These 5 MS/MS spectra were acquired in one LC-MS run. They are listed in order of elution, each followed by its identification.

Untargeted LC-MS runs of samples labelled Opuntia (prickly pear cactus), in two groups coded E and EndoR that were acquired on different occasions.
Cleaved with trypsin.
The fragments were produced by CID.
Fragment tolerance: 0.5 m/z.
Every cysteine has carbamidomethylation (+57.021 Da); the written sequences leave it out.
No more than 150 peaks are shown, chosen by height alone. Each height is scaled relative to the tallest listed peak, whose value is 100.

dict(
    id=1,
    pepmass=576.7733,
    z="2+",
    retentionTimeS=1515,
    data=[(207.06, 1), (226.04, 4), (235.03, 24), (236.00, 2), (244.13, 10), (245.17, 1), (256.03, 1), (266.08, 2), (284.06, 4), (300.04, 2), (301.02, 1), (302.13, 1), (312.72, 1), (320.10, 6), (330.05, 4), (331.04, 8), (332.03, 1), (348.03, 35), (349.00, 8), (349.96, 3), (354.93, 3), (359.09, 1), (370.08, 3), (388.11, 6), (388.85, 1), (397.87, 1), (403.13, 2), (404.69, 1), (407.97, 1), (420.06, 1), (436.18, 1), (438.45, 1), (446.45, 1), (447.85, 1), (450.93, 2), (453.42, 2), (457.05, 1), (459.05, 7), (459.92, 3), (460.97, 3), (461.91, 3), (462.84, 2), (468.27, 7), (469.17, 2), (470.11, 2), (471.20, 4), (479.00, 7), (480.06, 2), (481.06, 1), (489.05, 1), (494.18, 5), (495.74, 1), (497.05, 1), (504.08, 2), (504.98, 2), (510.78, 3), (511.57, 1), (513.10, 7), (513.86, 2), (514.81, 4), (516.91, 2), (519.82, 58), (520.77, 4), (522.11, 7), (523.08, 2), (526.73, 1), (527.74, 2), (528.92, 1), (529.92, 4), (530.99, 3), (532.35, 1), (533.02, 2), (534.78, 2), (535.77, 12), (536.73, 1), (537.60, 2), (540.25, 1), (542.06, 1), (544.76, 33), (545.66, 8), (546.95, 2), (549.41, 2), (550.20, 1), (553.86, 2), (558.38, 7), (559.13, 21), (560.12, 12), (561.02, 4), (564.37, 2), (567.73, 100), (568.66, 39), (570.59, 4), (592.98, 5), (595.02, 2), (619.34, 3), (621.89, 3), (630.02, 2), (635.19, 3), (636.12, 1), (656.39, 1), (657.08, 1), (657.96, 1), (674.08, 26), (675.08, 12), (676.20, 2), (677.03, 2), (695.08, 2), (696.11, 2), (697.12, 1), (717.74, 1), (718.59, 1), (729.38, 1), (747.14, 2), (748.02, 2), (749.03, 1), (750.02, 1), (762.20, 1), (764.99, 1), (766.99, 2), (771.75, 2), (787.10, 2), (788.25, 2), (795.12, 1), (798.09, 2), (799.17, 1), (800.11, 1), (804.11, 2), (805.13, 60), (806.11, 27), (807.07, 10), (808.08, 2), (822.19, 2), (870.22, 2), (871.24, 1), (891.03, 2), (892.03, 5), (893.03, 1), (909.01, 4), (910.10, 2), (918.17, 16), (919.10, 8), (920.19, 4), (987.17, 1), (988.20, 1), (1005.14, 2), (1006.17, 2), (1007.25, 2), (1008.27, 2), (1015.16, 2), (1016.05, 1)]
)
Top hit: M[+15.9949]SIMNTAGSPK
ID confidence: 99%
Annotated peaks: 226.04 y2-18 | 235.03 b2 | 244.13 y2 | 320.10 a3 | 330.05 b3-18 | 331.04 y3 | 348.03 b3 | 370.08 y4-18 | 388.11 y4 | 459.05 y5 | 479.00 b4 | 480.06 b4 isotope | 567.73 parent-18(2+) | 592.98 b5 | 674.08 y7 | 675.08 y7 isotope | 788.25 y8-17 | 804.11 b8-18 | 805.13 y8 | 806.11 y8 isotope | 822.19 b8 | 918.17 y9 | 919.10 y9 isotope

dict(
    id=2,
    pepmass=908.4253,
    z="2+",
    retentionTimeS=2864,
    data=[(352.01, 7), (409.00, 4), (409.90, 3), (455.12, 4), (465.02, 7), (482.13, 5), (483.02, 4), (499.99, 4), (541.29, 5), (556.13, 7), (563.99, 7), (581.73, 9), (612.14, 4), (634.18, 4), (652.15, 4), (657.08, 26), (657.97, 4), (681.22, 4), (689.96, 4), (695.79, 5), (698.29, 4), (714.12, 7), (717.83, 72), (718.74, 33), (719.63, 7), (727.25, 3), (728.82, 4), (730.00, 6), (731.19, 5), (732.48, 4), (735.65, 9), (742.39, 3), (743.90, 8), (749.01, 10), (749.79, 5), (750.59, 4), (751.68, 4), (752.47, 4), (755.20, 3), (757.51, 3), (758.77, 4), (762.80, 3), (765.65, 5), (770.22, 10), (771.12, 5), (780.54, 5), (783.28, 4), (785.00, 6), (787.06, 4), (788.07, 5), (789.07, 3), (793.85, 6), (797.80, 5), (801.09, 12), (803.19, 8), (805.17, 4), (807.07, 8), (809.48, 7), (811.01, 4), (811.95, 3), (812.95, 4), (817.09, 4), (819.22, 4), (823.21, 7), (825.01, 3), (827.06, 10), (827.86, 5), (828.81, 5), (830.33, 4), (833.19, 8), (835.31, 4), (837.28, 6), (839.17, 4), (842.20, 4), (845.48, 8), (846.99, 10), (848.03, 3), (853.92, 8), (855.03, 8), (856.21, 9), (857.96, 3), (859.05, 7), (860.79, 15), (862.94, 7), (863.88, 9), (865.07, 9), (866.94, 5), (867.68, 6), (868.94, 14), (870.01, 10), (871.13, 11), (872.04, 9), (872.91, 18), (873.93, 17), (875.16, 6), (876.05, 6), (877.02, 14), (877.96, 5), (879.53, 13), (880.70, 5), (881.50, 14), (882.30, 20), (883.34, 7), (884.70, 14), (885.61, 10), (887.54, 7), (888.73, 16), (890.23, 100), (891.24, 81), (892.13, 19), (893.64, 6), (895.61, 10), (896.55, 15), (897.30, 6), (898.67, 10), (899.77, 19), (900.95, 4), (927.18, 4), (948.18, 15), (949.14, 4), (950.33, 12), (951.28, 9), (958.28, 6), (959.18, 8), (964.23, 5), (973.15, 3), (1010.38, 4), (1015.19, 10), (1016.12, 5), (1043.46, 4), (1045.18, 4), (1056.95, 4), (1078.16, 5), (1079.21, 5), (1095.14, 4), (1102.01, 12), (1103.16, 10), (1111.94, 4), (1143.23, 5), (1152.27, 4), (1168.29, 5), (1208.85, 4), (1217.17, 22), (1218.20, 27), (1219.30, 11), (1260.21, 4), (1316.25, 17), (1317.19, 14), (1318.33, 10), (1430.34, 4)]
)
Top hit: GNGGTIVDSGSTLTFM[+15.9949]DK
ID confidence: 90%
Annotated peaks: 409.00 y3 | 499.99 b6 | 657.08 y5 | 657.97 y5 isotope | 714.12 b8 | 770.22 y6 | 771.12 y6 isotope | 801.09 b9 | 871.13 y7 | 879.53 y17(2+) | 927.18 b11-18 | 958.28 y8 | 1015.19 y9 | 1016.12 y9 isotope | 1102.01 y10 | 1103.16 y10 isotope | 1217.17 y11 | 1316.25 y12 | 1317.19 y12 isotope

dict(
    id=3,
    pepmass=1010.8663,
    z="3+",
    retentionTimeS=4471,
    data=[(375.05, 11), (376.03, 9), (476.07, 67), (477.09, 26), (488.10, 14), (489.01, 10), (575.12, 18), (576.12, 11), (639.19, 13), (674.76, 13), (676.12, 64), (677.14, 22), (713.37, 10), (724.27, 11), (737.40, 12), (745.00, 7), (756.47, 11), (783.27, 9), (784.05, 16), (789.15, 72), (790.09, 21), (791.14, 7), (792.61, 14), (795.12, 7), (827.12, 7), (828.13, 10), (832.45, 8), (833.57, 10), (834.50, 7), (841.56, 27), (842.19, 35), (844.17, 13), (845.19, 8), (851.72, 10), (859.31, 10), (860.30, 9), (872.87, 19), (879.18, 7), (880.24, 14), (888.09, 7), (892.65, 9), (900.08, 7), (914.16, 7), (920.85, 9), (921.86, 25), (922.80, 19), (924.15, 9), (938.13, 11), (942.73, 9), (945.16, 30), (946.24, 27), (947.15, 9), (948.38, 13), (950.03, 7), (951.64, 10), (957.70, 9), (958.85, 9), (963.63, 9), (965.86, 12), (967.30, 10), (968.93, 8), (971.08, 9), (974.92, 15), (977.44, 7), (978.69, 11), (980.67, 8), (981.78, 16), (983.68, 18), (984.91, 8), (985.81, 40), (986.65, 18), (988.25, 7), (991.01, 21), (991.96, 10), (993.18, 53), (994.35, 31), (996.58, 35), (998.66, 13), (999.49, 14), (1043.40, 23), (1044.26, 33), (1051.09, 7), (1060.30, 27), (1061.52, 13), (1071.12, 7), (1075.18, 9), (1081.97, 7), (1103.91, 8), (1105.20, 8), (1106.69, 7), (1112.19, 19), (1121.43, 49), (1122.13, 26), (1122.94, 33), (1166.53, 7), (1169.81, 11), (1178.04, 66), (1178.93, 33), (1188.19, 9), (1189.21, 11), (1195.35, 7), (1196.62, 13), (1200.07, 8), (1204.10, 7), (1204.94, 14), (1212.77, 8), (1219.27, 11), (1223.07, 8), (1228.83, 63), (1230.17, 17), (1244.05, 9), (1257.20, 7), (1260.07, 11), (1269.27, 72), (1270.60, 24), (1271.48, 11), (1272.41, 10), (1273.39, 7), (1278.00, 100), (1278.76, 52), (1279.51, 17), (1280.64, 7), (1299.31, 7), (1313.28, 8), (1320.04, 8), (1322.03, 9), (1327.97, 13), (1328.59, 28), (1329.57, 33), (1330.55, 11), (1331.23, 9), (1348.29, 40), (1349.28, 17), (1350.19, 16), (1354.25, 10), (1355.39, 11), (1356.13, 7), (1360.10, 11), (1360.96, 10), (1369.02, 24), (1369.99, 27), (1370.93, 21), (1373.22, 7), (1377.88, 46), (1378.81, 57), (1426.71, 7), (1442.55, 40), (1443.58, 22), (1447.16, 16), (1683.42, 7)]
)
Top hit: KFVLPENANIDAISAVCQDGVLTVTVEK
ID confidence: 99%
Annotated peaks: 375.05 y3 or b3 | 476.07 y4 | 477.09 y4 isotope | 488.10 b4 | 575.12 y5 | 674.76 y12(2+) | 676.12 y6 | 677.14 y6 isotope | 713.37 b13(2+) | 724.27 y13(2+) | 789.15 y7 | 790.09 y7 isotope | 828.13 b7 | 842.19 b16(2+) | 888.09 y8 | 921.86 b17(2+) | 945.16 y9 | 985.81 b18(2+) | 1060.30 y10 | 1121.43 b21(2+) | 1178.04 b22(2+) | 1188.19 y11 | 1228.83 b23(2+) | 1278.00 b24(2+) | 1328.59 y25(2+) or b25(2+) | 1348.29 y12 | 1349.28 y12 isotope | 1377.88 y26(2+) or b26(2+) | 1442.55 b27(2+)

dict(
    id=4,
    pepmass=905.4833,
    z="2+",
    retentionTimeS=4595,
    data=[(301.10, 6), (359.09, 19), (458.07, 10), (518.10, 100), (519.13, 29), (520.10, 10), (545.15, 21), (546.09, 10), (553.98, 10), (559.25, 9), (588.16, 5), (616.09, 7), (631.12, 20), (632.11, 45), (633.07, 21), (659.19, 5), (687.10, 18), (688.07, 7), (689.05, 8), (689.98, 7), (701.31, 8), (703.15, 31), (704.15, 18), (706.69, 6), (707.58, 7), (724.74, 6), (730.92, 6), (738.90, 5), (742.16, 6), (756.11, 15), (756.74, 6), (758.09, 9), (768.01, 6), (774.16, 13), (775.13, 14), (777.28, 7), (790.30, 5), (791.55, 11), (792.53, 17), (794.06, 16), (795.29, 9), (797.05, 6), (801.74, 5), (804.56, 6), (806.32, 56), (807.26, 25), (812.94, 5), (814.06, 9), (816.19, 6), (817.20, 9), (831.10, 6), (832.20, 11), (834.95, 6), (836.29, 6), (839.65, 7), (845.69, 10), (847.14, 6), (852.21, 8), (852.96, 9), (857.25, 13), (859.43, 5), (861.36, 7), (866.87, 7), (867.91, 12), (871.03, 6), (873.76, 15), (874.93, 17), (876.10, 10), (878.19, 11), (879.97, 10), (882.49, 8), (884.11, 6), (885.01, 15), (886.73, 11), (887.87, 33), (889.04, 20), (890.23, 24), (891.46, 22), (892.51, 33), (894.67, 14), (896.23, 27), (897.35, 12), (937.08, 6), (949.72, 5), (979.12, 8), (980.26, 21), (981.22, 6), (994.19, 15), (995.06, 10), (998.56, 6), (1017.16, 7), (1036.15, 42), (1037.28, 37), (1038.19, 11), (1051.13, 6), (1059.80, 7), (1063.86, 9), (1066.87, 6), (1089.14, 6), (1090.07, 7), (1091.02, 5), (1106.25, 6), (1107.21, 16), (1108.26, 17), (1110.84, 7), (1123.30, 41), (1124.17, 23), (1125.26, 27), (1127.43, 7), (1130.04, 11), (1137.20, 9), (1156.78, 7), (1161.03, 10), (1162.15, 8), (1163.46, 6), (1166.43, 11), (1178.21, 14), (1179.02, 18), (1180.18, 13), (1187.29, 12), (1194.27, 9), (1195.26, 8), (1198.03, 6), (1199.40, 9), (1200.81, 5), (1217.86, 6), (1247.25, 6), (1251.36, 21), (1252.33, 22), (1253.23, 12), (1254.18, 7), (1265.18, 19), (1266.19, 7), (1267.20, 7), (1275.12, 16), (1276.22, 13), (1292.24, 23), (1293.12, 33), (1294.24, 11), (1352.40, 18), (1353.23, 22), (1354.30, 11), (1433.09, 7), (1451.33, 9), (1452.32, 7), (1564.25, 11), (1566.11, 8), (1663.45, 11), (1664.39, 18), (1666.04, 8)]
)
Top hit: VVCVTGASGYIASWLVK
ID confidence: 99%
Annotated peaks: 359.09 y3 | 458.07 b4 | 545.15 y4 | 546.09 y4 isotope | 588.16 a6 | 616.09 b6 | 632.11 y5 | 633.07 y5 isotope | 659.19 a7 | 687.10 b7 | 688.07 b7 isotope | 703.15 y6 | 704.15 y6 isotope | 756.11 b8-18 | 774.16 b8 | 806.32 y15(2+) | 816.19 y7 | 831.10 b9 | 896.23 parent-18(2+) | 979.12 y8 | 994.19 b10 | 995.06 b10 isotope | 1036.15 y9 | 1106.25 y10-17 | 1107.21 b11 | 1123.30 y10 | 1124.17 y10 isotope | 1178.21 b12 | 1194.27 y11 | 1195.26 y11 isotope | 1247.25 b13-18 | 1251.36 y12 | 1265.18 b13 | 1266.19 b13 isotope | 1352.40 y13 | 1451.33 b14 or y14 | 1663.45 b16

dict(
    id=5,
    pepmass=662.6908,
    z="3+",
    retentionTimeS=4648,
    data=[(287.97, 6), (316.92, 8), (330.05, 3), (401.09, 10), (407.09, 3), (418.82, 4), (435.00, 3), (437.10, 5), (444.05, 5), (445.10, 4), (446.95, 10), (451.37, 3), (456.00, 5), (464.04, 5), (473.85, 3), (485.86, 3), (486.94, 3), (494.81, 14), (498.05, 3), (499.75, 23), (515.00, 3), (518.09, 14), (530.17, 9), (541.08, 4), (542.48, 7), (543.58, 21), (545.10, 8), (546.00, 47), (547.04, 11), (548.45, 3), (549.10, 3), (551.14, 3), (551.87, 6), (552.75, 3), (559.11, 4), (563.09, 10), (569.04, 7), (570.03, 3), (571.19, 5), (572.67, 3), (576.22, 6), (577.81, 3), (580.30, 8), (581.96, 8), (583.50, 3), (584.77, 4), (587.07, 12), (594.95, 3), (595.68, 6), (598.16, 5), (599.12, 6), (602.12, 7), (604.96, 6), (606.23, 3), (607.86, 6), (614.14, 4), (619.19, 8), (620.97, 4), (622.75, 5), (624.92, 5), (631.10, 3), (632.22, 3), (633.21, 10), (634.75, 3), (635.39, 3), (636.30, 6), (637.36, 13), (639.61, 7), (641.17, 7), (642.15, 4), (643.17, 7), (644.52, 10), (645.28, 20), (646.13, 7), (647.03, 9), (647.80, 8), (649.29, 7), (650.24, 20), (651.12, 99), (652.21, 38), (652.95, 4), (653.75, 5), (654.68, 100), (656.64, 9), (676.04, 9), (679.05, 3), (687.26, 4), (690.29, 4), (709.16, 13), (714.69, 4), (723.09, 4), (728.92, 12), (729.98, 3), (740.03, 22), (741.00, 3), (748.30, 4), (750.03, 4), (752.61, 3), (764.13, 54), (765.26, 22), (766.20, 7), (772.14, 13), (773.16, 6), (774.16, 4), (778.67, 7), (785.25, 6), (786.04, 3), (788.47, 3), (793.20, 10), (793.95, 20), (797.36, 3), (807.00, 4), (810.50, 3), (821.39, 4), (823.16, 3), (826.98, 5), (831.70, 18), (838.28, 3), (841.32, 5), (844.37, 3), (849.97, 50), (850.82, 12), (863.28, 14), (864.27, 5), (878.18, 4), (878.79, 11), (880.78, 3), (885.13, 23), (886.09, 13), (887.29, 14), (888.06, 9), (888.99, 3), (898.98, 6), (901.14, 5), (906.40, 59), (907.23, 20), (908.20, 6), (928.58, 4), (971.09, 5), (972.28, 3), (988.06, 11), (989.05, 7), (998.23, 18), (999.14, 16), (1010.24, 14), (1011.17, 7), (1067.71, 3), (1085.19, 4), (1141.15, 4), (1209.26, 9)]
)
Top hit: LPFGEIEVLSENQELIR
ID confidence: 90%
Annotated peaks: 401.09 y3 | 494.81 y8(2+) | 499.75 b9(2+) | 530.17 y4 | 543.58 b10(2+) | 728.92 b13(2+) | 849.97 b15(2+) | 906.40 b16(2+)